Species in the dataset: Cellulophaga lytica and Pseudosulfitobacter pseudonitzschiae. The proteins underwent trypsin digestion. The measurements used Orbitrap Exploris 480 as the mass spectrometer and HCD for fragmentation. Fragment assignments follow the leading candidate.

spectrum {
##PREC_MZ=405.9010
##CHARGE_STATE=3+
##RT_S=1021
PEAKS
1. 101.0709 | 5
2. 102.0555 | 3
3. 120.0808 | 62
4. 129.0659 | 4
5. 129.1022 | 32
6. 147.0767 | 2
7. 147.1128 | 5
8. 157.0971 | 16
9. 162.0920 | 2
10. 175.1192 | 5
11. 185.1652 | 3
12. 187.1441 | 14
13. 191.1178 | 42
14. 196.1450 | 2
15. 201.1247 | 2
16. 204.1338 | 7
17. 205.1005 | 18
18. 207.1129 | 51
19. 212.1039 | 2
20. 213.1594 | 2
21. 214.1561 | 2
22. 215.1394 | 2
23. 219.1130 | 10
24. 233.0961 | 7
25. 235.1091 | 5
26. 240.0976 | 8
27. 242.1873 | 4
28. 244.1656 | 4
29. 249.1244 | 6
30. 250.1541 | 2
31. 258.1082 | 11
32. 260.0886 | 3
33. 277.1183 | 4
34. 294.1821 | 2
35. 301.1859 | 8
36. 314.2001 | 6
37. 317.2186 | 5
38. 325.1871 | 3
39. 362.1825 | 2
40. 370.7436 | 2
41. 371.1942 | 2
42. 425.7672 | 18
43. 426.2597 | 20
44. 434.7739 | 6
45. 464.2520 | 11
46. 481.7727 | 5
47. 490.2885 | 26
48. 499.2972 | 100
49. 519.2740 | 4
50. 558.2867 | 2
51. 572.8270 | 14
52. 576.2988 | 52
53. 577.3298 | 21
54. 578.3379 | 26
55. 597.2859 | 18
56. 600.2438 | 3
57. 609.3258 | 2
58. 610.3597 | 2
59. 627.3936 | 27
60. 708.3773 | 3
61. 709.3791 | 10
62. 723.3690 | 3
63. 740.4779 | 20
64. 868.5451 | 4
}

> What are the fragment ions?
101.07	immonium Q
102.06	immonium E
120.08	immonium F
175.12	y1
191.12	a2
219.11	b2
240.10	EQ-H2O internal
242.19	IK internal
249.12	FE-CO internal
250.15	y4^2
258.11	EQ internal
277.12	FE internal
314.20	y5^2
325.19	PQV internal
370.74	y6^2
371.19	EQI internal
426.26	y7-NH3^2
434.77	y7^2
490.29	y8-H2O^2
499.30	y4
572.83	y9^2
610.36	y5-NH3
627.39	y5
740.48	y6
868.55	y7

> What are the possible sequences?
AFEQIKPQVR
Reliability: secure

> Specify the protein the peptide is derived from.
Alpha-2-macroglobulin domain protein (Celly_1124, F0RFK4, Cellulophaga lytica), residues 325 to 334.

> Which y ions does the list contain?
y1, y4, y5, y6, y7 and y9.

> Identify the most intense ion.
Peak at m/z 499.2972, assigned y4: the last 4 residues (PQVR), charge 1+.

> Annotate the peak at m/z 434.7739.
The m/z 434.7739 peak is y7^2, meaning the last 7 residues (QIKPQVR), charge 2+.